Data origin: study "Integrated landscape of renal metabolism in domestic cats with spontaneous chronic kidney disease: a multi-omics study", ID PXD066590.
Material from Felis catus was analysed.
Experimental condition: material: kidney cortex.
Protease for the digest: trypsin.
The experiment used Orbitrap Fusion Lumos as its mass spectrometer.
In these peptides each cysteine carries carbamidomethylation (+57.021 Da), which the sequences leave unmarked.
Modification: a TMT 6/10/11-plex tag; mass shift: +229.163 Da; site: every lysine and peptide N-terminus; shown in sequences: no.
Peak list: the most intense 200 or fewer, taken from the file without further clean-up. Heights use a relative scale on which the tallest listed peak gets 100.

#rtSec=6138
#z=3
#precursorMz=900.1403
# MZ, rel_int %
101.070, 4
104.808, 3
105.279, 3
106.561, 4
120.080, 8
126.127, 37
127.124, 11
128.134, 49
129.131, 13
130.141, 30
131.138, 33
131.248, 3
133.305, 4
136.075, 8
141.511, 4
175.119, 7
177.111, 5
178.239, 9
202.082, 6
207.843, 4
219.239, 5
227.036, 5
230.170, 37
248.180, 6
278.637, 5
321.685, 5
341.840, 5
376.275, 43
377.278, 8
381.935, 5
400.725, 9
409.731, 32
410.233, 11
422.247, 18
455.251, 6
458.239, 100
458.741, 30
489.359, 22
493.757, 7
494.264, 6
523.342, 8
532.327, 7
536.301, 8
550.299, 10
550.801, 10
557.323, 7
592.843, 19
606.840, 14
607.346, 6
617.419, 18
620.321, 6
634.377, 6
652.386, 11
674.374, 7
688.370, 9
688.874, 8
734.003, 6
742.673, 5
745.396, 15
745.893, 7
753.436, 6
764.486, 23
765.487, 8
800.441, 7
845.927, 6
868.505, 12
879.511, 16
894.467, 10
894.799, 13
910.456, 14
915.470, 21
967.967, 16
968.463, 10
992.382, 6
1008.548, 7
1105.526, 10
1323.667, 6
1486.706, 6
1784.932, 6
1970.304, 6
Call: TSRPEN(+0.98)AIIYNSNEDFQIK, 99%
Modified residues: deamidation on N6
Calculated mass: 2697.4016 Da
Matched intensity: 72%
Bonds covered: 13 of 18
Protein match: Transketolase (TKT, A0ABI7YVR3)
Protein's organism: Felis catus
Order not fixed by the main ion series: T1-E5, S12-N13
Peak annotations:
b6 2+ 458.239
tag reporter 128.134
y1 376.275
cleaved tag 230.170
tag reporter 126.127
tag reporter 131.138
tag reporter 130.141
b6 2+ M+1 458.741
y4 764.486
y2 489.359
b6 915.470
y3 617.419
b15 2+ 967.967
y5 879.511
b11 2+ 745.396
b9 2+ 606.840
b14 2+ 910.456
precursor-NH3 3+ M+1 894.799
tag reporter 129.131
tag reporter 127.124
b8 2+ 550.299
precursor-NH3 3+ 894.467
b8 2+ M+1 550.801
b15 2+ M+1 968.463
b17 2+ 1105.526
b10 2+ 688.370
b5 2+ 400.725
immonium F 120.080
immonium Y 136.075
y4 M+1 765.487
y1 M+1 377.278
b10 2+ M+1 688.874
b11 2+ M+1 745.893
y6 1008.548
b7 2+ 493.757
b3-NH3 557.323
b5 800.441
b9 2+ M+1 607.346
int NS 202.082
b13 2+ 845.927
y9 1323.667
immonium Q 101.070